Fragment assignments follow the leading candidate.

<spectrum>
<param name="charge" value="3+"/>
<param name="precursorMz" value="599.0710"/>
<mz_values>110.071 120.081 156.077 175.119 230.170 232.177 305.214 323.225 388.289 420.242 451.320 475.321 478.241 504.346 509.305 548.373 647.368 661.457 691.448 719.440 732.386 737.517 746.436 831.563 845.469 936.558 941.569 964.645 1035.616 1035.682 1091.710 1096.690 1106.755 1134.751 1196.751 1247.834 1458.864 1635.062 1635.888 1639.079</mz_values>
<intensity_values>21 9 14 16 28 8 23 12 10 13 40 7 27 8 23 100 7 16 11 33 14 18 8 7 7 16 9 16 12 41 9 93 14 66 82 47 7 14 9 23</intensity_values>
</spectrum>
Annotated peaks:
  451.320 y1+
  548.373 y2+
  661.457 y3+
  1134.751 b5+
  1247.834 b6+
  1106.755 a5+
  305.214 whole tag
Assignment: [TMTpro]-VGLQK[TMTpro]IPK[TMTpro] [high]
Modified residues: a TMTpro tag on the N-terminus, a TMTpro tag on K5 and a TMTpro tag on K8; Molecular formula: C65[13C]21H150N14[15N]6O19; Precursor error: -0.1 ppm; Explained intensity: 33%; Organism: Mus musculus; Precursor neutral mass: 1794.191 Da

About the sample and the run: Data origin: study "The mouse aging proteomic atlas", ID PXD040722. In terms of species, the sample is from Mus musculus. Experimental condition: strain: C57BL/6J; genotype: wild type; mixed in run: ages 6, 15, 24 and 30 months. Proteins were subjected to digestion with trypsin. Mass spectrometer used: Orbitrap Fusion Lumos.